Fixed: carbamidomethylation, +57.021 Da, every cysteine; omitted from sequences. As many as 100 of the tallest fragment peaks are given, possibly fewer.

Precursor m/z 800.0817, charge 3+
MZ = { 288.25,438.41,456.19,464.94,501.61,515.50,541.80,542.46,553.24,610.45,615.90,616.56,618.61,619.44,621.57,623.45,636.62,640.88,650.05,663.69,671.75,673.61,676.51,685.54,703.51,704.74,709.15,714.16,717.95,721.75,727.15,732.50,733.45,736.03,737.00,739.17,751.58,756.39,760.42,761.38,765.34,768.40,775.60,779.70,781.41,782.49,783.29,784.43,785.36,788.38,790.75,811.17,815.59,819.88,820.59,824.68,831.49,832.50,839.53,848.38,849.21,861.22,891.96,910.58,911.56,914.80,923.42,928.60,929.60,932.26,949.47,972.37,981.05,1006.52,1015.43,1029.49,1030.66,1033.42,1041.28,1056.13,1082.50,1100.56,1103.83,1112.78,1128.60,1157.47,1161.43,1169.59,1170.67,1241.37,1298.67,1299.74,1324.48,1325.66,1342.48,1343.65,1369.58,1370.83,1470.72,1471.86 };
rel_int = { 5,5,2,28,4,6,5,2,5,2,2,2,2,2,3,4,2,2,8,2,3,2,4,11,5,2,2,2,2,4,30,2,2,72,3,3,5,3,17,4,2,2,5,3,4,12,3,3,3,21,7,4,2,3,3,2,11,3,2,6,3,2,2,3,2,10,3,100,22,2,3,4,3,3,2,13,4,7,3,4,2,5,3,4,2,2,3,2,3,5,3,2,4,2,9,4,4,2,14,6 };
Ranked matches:
#1 KPVIDPTPTGYEATPAGSDNVLR (very strong, 99%)
Modifications: none
Calculated monoisotopic mass: 2397.2176 Da
Bond coverage: 12 of 22
Source protein: Flagellar hook-associated protein 1 (flgK, A0A5D0WP00)
Taxon: Acetobacterium wieringae
Precursor neutral mass: 2397.223 Da
Annotation: 288.25 [y2], 438.41 [b4], 464.94 [y9^2+], 553.24 [b5], 650.05 [b12^2+], 685.54 [b13^2+], 703.51 [y6], 727.15 [b14-H2O^2+], 736.03 [b14^2+], 751.58 [b7], 760.42 [y7], 761.38 [y7 iso1], 784.43 [b15^2+], 831.49 [y8], 832.50 [y8 iso1], 910.58 [y9-H2O], 911.56 [y9-H2O iso1], 914.80 [y18-H2O^2+ or y18-NH3^2+], 928.60 [y9], 929.60 [y9 iso1], 981.05 [y19^2+], 1029.49 [y10], 1030.66 [y10 iso1], 1056.13 [b21^2+], 1100.56 [y11], 1112.78 [b22^2+], 1169.59 [b11], 1298.67 [b12], 1299.74 [b12 iso1], 1369.58 [b13], 1470.72 [b14], 1471.86 [b14 iso1]

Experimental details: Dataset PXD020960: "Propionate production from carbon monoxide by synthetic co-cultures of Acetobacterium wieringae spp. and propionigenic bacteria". Species in the dataset: Acetobacterium wieringae and Anaerotignum neopropionicum DSM 3847. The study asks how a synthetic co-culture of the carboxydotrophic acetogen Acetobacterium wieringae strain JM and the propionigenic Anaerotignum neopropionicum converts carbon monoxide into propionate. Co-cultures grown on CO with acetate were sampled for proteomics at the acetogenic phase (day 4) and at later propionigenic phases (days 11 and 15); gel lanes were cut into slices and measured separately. Experimental condition: strain: Acetobacterium wieringae strain JM + Anaerotignum neopropionicum DSM 3847; material: cell pellet; treatment: carbon monoxide with 20 mM acetate; medium: basal medium with 1 mM formate, 0.1 g/L yeast extract, 20 mM acetate, CO/N2/CO2 (50:30:20) headspace; time: day 4; extract: SDS lysate, in-gel trypsin digest; fraction: gel slice 2. The protease here was trypsin. Acquisition: CID on LTQ Orbitrap. Fragment masses are of low resolution, good to about 0.5 m/z.